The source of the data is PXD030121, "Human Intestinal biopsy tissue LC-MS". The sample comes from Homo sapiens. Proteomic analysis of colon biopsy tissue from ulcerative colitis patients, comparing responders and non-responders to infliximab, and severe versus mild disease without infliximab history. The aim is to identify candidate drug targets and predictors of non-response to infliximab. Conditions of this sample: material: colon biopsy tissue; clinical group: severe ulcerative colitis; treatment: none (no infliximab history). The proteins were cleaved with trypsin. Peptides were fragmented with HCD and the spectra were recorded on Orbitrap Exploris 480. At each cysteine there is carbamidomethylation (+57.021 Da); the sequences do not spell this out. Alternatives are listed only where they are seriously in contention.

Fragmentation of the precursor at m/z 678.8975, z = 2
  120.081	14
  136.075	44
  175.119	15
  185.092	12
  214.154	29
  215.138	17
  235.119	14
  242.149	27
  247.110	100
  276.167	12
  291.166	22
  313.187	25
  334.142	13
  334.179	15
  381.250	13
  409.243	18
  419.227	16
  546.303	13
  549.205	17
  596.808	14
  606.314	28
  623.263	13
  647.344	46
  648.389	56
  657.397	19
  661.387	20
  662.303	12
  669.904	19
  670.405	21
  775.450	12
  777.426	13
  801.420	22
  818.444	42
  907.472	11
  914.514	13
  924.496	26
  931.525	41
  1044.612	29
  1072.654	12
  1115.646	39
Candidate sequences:
- QLALLK[Carbamyl]TNSAVR 0.90
Mods: carbamylation on K6; Elemental formula: C58H105N19O18; Precursor error: -5.9 ppm; Intensity explained: 38%; Protein: Eukaryotic translation initiation factor 3 subunit I (EIF3I, Q13347); Observed mass: 1355.780 Da; Stretches of unproven order: Q1-L2, N8-V11
Explained peaks: {"y1": 175.119, "a2": 214.154, "b2": 242.149, "b3": 313.187, "b4-NH3": 409.243, "y5": 546.303, "y6": 647.344, "y7-NH3": 801.420, "y7": 818.444, "y8-NH3": 914.514, "y8": 931.525, "y9": 1044.612, "y10": 1115.646}